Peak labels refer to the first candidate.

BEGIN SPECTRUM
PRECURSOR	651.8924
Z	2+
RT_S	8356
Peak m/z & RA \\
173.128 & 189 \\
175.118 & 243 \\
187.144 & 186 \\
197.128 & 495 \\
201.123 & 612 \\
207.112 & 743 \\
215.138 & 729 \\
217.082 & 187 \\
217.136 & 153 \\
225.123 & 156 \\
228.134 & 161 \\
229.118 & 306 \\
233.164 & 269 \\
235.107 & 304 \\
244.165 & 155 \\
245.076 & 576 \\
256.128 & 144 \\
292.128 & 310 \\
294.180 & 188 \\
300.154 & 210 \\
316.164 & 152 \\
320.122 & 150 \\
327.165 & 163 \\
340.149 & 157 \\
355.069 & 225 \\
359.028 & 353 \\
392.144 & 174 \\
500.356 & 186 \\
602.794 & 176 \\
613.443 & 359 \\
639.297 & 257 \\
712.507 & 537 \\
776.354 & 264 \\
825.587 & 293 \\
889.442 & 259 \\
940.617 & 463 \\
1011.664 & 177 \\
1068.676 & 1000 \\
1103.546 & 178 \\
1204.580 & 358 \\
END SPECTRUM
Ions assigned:
y1 175.118
a2 207.112
b2 235.107
b3 292.128
internal ADI 300.154
y4 500.356
y5 613.443
y6 712.507
y7 825.587
y8 940.617
y9 1011.664
y10 1068.676
Assignment: AYGADIVLLIVR (0.99)
Calculated monoisotopic mass: 1301.7707 Da | Matched intensity: 40% | Backbone bonds with an ion: 8 of 11 | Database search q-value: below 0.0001 | Source protein: Indole-3-glycerol phosphate synthase (trpC, O67657) | Protein's organism: Aquifex aeolicus | Neutral mass: 1301.770 Da | Stretches of unproven order: A1-Y2, L9-V11

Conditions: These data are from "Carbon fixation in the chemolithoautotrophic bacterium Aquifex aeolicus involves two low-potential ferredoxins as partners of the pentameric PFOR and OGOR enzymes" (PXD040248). The origin of the sample is Aquifex aeolicus. The sample: strain: VF5; material: cells; medium: SME mineral medium with thiosulfate under H2/CO2; time: late exponential phase; extract: total protein extract (5% SDS), S-Trap digestion. Protein digestion was performed with trypsin. Fragment spectra were generated by HCD and measured on Q Exactive.